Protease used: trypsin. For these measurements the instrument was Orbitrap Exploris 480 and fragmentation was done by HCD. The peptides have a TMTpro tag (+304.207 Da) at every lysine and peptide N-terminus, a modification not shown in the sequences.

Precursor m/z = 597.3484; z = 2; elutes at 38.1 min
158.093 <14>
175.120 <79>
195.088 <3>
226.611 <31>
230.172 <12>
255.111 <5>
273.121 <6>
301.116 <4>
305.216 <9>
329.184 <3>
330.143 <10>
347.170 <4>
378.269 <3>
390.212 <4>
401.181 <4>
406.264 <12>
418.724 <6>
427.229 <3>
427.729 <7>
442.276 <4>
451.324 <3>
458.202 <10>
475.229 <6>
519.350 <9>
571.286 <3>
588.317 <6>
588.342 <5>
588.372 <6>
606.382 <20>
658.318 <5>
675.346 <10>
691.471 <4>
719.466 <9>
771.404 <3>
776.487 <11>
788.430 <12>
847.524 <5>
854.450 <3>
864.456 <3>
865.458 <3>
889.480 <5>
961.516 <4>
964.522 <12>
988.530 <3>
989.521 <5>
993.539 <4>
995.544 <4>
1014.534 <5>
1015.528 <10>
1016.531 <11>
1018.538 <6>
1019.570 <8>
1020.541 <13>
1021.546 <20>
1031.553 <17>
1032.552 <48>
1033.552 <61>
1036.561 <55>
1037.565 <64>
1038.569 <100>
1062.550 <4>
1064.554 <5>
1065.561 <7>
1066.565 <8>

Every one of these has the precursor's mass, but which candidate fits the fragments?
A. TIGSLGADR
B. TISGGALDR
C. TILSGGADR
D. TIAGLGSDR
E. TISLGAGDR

E: TISLGAGDR.

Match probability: 0.99
Labelled peaks: 175.120 [y1] | 606.382 [b3] | 158.093 [y1-NH3] | 406.264 [b1] | 788.430 [y8] | 776.487 [b5] | 330.143 [y3-NH3] | 675.346 [y7] | 458.202 [y5-NH3] | 519.350 [b2] | 719.466 [b4] | 305.216 [cleaved tag] | 1019.570 [b8] | 273.121 [y2-NH3] | 475.229 [y5] | 588.317 [y6] | 588.372 [b3-H2O] | 847.524 [b6] | 658.318 [y7-NH3] | 588.342 [p-H2O++] | 347.170 [y3] | 301.116 [int. GAGD] | 691.471 [a4] | 401.181 [y4-NH3] | 571.286 [y6-NH3] | 329.184 [int. SLGA] | 771.404 [y8-NH3] | 378.269 [a1]